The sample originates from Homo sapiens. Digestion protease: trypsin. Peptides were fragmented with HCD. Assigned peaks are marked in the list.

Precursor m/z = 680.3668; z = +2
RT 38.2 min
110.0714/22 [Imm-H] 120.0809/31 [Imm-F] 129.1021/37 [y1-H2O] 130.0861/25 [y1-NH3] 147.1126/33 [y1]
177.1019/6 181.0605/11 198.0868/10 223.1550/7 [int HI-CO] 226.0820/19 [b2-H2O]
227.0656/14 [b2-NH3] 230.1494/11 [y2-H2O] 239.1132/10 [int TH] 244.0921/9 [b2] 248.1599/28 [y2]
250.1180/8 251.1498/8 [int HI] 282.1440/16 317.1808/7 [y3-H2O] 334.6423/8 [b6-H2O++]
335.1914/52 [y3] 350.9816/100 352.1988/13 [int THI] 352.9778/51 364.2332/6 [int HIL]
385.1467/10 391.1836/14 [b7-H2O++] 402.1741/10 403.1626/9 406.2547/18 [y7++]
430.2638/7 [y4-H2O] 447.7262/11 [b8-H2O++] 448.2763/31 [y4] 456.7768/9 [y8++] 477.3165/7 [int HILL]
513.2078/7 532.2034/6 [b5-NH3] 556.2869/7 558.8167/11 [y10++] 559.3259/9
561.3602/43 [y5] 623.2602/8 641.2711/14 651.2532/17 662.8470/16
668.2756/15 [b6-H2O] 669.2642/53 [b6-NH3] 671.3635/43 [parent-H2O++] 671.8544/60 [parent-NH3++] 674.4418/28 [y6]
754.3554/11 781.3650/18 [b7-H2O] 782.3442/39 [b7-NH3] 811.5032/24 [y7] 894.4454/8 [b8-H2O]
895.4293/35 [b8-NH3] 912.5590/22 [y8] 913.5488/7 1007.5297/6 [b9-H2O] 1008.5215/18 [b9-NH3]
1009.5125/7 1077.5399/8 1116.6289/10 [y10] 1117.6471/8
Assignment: QDGFTHILLSTK
How sure: 0.99
Mods: none | Elemental formula: C61H98N16O19 | Calculated mass: 1358.7194 Da | Mass error: -0.3 ppm | Share of listed intensity explained: 72% | Cleavages seen: 9 of 11 | Source protein: Chromodomain Y-like protein (CDYL, Q9Y232) | Measured neutral mass: 1358.719 Da | Residues whose order the peaks leave open: Q1-D2, G3-F4